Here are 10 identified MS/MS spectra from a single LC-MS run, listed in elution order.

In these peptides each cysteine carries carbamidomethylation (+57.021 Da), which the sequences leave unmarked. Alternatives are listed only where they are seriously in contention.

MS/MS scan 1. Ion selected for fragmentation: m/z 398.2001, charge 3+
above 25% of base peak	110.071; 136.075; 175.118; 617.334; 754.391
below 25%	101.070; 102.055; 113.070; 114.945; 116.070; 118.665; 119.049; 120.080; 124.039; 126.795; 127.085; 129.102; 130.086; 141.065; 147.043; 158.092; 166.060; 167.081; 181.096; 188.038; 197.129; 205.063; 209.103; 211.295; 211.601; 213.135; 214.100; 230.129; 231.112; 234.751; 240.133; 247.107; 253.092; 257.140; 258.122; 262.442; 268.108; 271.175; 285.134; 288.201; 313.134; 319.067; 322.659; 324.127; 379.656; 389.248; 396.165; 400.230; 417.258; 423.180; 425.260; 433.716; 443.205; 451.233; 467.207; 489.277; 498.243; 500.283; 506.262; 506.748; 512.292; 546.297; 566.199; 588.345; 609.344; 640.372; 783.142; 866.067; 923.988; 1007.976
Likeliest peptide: YQFHAENKR
Estimated confidence: 99%
Could also be: -
PTMs: none; Cleavages seen: 6 of 8
Peak assignments: 101.070 [Imm-Q], 102.055 [Imm-E], 110.071 [Imm-H], 120.080 [Imm-F], 136.075 [Imm-Y], 158.092 [y1-NH3], 175.118 [y1], 209.103 [HA internal], 257.140 [FH-CO internal], 285.134 [FH internal], 400.230 [y3-NH3], 417.258 [y3], 451.233 [y7^2], 506.262 [y8-H2O^2], 506.748 [y8-NH3^2], 546.297 [y4], 617.334 [y5], 754.391 [y6]

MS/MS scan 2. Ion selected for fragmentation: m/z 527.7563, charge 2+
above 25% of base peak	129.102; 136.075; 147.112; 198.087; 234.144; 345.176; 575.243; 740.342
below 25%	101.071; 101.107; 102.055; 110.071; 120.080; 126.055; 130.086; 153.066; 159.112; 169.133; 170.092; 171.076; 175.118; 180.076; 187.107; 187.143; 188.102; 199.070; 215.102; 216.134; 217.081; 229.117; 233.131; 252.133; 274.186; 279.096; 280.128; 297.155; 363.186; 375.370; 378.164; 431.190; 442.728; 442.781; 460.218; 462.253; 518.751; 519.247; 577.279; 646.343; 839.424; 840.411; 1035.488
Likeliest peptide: QSVYDVESK
Estimated confidence: 99%
Could also be: -
PTMs: none; Cleavages seen: 6 of 8
Peak assignments: 101.071 [a1], 101.107 [Imm-K], 102.055 [Imm-E], 129.102 [y1-H2O], 130.086 [y1-NH3], 136.075 [Imm-Y], 147.112 [y1], 159.112 [SV-CO internal], 187.107 [SV internal], 188.102 [a2], 198.087 [b2-H2O], 199.070 [b2-NH3], 215.102 [DV internal], 216.134 [y2-H2O], 217.081 [ES internal], 229.117 [VE internal], 234.144 [y2], 279.096 [YD internal], 297.155 [b3-H2O], 345.176 [y3-H2O], 363.186 [y3], 378.164 [VYD internal], 460.218 [b4-H2O], 462.253 [y4], 518.751 [p-H2O^2], 575.243 [b5-H2O], 577.279 [y5], 740.342 [y6]

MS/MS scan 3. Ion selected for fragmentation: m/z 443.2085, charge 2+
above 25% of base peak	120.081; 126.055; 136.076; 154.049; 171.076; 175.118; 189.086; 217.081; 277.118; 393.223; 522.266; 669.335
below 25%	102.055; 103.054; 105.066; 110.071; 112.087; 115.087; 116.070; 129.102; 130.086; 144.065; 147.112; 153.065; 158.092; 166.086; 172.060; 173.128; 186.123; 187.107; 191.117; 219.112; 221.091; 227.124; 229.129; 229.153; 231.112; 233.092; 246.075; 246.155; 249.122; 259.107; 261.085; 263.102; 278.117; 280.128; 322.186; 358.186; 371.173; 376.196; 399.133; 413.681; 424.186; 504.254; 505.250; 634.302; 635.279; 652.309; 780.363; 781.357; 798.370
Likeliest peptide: SEFEFAR
Estimated confidence: 99%
Could also be: -
PTMs: none; Cleavages seen: 6 of 6
Peak assignments: 102.055 [Imm-E], 112.087 [Imm-R-NH3], 120.081 [Imm-F], 158.092 [y1-NH3], 175.118 [y1], 189.086 [a2], 191.117 [FA-CO internal], 217.081 [b2], 219.112 [FA internal], 229.129 [y2-NH3], 246.155 [y2], 249.122 [EF-CO internal], 259.107 [EF-H2O internal], 277.118 [EF internal], 376.196 [y3-NH3], 393.223 [y3], 424.186 [FEF internal], 504.254 [y4-H2O], 522.266 [y4], 652.309 [y5-NH3], 669.335 [y5], 780.363 [y6-H2O], 781.357 [y6-NH3], 798.370 [y6]

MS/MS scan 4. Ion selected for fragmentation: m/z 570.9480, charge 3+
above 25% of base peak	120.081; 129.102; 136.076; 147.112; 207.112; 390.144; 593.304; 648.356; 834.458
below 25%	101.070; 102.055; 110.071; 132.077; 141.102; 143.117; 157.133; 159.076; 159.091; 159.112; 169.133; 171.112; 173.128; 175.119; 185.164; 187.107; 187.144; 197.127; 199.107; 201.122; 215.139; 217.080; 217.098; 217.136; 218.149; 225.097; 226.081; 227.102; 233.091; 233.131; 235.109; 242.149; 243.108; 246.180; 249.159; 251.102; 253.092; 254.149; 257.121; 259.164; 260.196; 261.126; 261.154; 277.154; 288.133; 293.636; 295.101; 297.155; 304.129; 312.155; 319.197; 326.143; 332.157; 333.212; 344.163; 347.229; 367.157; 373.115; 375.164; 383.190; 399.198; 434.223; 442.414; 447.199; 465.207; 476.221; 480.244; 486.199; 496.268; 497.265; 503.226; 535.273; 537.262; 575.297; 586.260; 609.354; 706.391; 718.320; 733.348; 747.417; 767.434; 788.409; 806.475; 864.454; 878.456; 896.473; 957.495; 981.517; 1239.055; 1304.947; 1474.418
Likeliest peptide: NQM[Oxidation]ITNPEGTIYSVK
Estimated confidence: 99%
Could also be: -
PTMs: oxidation on M3; Cleavages seen: 10 of 14
Peak assignments: 101.070 [Imm-Q], 102.055 [Imm-E], 129.102 [y1-H2O], 136.076 [Imm-Y], 147.112 [y1], 225.097 [b2-H2O], 226.081 [b2-NH3], 243.108 [b2], 246.180 [y2], 326.143 [b3-CH4SO], 333.212 [y3], 373.115 [b3-NH3], 390.144 [b3], 486.199 [b4-NH3], 497.265 [y9^2], 503.226 [b4], 586.260 [b5-H2O], 609.354 [y5], 718.320 [b6], 767.434 [y7], 878.456 [y8-H2O], 896.473 [y8]
Likely co-fragmented peptide: ASFSVITDTAK (2+, m/z 570.30): 159.076 [b2], 218.149 [y2], 319.197 [y3], 434.223 [y4], 535.273 [y5], 648.356 [y6], 747.417 [y7], 834.458 [y8], 981.517 [y9]

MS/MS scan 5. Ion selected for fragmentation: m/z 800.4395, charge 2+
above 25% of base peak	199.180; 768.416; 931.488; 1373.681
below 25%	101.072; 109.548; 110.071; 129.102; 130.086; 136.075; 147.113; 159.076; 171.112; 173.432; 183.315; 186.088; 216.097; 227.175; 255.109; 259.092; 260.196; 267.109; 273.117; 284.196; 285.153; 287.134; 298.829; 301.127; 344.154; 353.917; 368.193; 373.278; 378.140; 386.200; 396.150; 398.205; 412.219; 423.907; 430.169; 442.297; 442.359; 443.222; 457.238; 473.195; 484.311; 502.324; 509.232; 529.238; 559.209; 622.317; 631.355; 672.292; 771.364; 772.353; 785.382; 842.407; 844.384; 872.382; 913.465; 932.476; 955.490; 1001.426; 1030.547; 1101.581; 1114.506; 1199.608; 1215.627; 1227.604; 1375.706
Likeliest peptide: IIGTNAVYHEELLK
Estimated confidence: 99%
Could also be: -
PTMs: none; Cleavages seen: 12 of 13
Peak assignments: 110.071 [Imm-H], 129.102 [y1-H2O], 130.086 [y1-NH3], 136.075 [Imm-Y], 147.113 [y1], 159.076 [GT internal], 171.112 [IG internal], 186.088 [NA internal], 199.180 [a2], 216.097 [TN internal], 227.175 [b2], 255.109 [GTN-H2O internal], 259.092 [EE internal], 260.196 [y2], 267.109 [HE internal], 273.117 [GTN internal], 284.196 [b3], 285.153 [NAV internal], 287.134 [TNA internal], 301.127 [YH internal], 344.154 [GTNA internal], 373.278 [y3], 378.140 [HEE-H2O internal], 386.200 [IGTN internal], 396.150 [HEE internal], 430.169 [YHE internal], 457.238 [y7-H2O^2], 484.311 [y4-H2O], 502.324 [y4], 509.232 [HEEL internal], 529.238 [VYHE internal], 559.209 [YHEE internal], 631.355 [y5], 768.416 [y6], 913.465 [y7-H2O], 931.488 [y7], 1030.547 [y8], 1101.581 [y9], 1215.627 [y10], 1227.604 [b11], 1373.681 [y12]

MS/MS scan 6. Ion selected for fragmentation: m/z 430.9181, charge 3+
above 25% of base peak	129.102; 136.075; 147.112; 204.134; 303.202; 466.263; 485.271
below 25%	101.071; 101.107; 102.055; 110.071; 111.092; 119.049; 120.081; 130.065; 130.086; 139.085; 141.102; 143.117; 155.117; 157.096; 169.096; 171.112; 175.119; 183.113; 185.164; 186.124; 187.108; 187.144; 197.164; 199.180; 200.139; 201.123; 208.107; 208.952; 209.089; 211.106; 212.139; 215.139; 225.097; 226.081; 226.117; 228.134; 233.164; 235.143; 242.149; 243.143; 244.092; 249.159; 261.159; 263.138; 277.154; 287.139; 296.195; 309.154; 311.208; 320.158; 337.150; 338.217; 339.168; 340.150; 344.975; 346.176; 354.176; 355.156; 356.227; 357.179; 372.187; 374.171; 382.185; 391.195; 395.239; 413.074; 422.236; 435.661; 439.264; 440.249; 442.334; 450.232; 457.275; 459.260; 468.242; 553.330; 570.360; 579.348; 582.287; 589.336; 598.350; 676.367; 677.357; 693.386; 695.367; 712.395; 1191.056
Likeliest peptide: KNELLNIYVGK
Estimated confidence: 99%
Could also be: -
PTMs: none; Cleavages seen: 9 of 10
Peak assignments: 101.107 [a1], 102.055 [Imm-E], 129.102 [y1-H2O], 130.086 [y1-NH3], 136.075 [Imm-Y], 147.112 [y1], 157.096 [VG internal], 186.124 [y2-H2O], 187.108 [y2-NH3], 200.139 [LN-CO internal], 204.134 [y2], 226.081 [NE-H2O internal], 226.117 [b2-NH3], 228.134 [LN internal], 235.143 [YV-CO internal], 243.143 [b2], 244.092 [NE internal], 249.159 [IY-CO internal], 263.138 [YV internal], 277.154 [IY internal], 303.202 [y3], 320.158 [YVG internal], 354.176 [b3-H2O], 355.156 [b3-NH3], 372.187 [b3], 391.195 [NIY internal], 457.275 [a4], 466.263 [y4], 468.242 [b4-NH3], 485.271 [b4], 570.360 [a5], 579.348 [y5], 598.350 [b5], 676.367 [y6-NH3], 693.386 [y6], 695.367 [b6-NH3], 712.395 [b6]

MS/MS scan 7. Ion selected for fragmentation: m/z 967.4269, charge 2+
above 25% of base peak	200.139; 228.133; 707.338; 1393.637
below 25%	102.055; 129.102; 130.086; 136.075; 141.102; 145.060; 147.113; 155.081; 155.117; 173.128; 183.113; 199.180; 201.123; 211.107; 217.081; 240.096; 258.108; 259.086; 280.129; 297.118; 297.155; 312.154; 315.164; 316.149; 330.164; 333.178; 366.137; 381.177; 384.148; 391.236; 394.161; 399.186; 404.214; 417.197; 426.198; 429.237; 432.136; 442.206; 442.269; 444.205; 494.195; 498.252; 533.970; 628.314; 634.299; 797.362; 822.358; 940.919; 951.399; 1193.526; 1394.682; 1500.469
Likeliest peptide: [Gln->pyro-Glu]-QQGSQYSDIFYTEAGEK
Estimated confidence: 99%
Could also be: -
PTMs: cyclisation to pyroglutamate on the N-terminus; Cleavages seen: 8 of 16
Peak assignments: 102.055 [Imm-E], 129.102 [y1-H2O], 130.086 [y1-NH3], 136.075 [Imm-Y], 147.113 [y1], 240.096 [b2], 297.118 [b3], 315.164 [y3-H2O], 316.149 [y3-NH3], 333.178 [y3], 366.137 [b4-H2O], 384.148 [b4], 404.214 [y4], 494.195 [b5-H2O], 634.299 [y6], 797.362 [y7]

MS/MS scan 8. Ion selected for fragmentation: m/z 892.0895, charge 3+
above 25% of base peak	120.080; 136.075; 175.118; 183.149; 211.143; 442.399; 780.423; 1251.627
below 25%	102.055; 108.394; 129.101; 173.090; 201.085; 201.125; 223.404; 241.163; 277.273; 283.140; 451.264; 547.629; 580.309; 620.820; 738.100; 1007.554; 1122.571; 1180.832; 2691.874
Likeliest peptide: AESAADTEGAPLYFEDNLSIEYLR
Estimated confidence: 90%
Could also be: -
PTMs: none; Cleavages seen: 8 of 23
Peak assignments: 102.055 [Imm-E], 120.080 [Imm-F], 136.075 [Imm-Y], 173.090 [a2], 175.118 [y1], 183.149 [PL-CO internal], 201.085 [b2], 211.143 [PL internal], 451.264 [y3], 580.309 [y4], 780.423 [y6], 1007.554 [y8], 1122.571 [y9], 1251.627 [y10]

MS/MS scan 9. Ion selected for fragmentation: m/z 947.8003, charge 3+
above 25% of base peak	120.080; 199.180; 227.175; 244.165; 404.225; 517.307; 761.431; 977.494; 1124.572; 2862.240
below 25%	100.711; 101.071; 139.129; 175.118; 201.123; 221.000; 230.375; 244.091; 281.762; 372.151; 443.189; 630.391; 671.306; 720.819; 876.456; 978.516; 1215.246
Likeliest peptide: LIAGTLEM[Oxidation]SNVDLTDQFTDMIITQR
Estimated confidence: 90%
Could also be: -
PTMs: oxidation on M8; Cleavages seen: 8 of 24
Peak assignments: 101.071 [Imm-Q], 120.080 [Imm-F], 175.118 [y1], 199.180 [a2], 227.175 [b2], 244.091 [DQ internal], 404.225 [y3], 517.307 [y4], 630.391 [y5], 761.431 [y6], 876.456 [y7], 1124.572 [y9]

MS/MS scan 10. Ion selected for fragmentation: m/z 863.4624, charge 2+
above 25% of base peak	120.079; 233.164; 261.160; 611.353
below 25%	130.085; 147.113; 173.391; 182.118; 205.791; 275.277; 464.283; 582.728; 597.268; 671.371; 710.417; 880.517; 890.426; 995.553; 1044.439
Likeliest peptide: LFIDNGADGIVFGFLK
Estimated confidence: 90%
Could also be: -
PTMs: none; Cleavages seen: 7 of 15
Peak assignments: 120.079 [Imm-F], 130.085 [y1-NH3], 147.113 [y1], 233.164 [a2], 261.160 [b2], 464.283 [y4], 611.353 [y5], 710.417 [y6], 880.517 [y8], 995.553 [y9]

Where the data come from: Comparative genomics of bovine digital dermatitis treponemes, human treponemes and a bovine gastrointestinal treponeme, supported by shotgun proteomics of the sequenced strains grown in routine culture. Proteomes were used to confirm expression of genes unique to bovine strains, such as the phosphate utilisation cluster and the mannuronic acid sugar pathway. Conditions of this sample: material: cell pellet. Cleaved with trypsin. Spectra from Q Exactive.